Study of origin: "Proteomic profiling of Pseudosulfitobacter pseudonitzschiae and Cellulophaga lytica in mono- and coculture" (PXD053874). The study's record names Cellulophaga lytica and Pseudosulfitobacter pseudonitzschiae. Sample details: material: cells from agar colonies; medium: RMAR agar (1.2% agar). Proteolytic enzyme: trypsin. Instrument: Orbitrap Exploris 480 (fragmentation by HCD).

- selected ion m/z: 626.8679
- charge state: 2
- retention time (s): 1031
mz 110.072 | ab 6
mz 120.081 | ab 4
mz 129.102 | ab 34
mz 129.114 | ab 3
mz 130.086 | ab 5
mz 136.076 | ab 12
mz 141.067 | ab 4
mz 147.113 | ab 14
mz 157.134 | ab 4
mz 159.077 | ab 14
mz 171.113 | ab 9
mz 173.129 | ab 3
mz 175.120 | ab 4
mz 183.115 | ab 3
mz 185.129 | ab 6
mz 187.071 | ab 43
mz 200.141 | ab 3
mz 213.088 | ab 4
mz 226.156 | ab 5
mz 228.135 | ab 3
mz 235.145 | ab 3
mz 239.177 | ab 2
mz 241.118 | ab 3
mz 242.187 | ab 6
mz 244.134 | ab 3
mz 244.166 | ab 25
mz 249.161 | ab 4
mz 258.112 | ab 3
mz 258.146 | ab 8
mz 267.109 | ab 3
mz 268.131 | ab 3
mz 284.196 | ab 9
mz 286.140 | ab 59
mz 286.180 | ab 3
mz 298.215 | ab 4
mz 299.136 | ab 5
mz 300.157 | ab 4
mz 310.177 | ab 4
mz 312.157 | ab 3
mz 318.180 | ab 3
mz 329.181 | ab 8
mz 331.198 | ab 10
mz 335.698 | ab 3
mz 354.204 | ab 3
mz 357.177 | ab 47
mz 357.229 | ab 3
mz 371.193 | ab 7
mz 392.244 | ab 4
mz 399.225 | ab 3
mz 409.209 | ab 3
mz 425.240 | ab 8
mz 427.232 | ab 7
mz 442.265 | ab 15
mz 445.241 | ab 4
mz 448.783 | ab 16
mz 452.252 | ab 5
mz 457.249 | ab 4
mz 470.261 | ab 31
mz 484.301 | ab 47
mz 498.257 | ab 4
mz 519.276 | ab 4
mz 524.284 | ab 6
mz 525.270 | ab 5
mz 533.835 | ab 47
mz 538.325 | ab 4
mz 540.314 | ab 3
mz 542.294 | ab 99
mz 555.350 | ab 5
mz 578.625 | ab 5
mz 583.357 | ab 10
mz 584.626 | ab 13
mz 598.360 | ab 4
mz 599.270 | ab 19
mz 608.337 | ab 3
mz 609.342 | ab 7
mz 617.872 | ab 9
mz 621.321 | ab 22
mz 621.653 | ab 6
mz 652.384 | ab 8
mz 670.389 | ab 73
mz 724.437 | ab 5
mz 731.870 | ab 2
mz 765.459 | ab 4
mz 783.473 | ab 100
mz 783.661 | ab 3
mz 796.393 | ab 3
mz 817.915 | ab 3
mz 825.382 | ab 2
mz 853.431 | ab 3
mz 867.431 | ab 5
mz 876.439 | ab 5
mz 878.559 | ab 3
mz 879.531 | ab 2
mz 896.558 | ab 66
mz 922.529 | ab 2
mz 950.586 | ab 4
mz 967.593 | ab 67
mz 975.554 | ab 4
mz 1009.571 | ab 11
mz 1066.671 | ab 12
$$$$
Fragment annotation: {"129.102": "y1-H2O", "130.086": "y1-NH3", "147.113": "y1", "157.134": "internal AL-CO", "159.077": "a2", "171.113": "internal VA", "185.129": "internal AL", "187.071": "b2", "226.156": "y2-H2O", "242.187": "internal LK", "244.166": "y2", "258.146": "a3", "268.131": "b3-H2O", "284.196": "internal VAL", "286.140": "b3", "298.215": "internal ALL", "299.136": "internal PNS", "300.157": "internal EVA", "329.181": "a4", "331.198": "y3", "335.698": "y6 2+", "357.177": "b4", "392.244": "y7 2+", "427.232": "y4-H2O", "442.265": "a5", "445.241": "y4", "448.783": "y8 2+", "452.252": "b5-H2O", "470.261": "b5", "484.301": "y9 2+", "524.284": "y5-H2O", "525.270": "y5-NH3", "533.835": "y10 2+", "542.294": "y5", "598.360": "y11 2+", "652.384": "y6-H2O", "670.389": "y6", "765.459": "y7-H2O", "783.473": "y7", "879.531": "y8-NH3", "896.558": "y8", "922.529": "b9", "967.593": "y9", "1009.571": "b10", "1066.671": "y10"}
Proposed peptide: GEVALLKPNSPK, secure, 99%
Molecular formula: C56H97N15O17
Precursor error: +2.0 ppm
Explained intensity: 78%
Bonds covered: 11 of 11
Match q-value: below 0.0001
Order taken from the database: none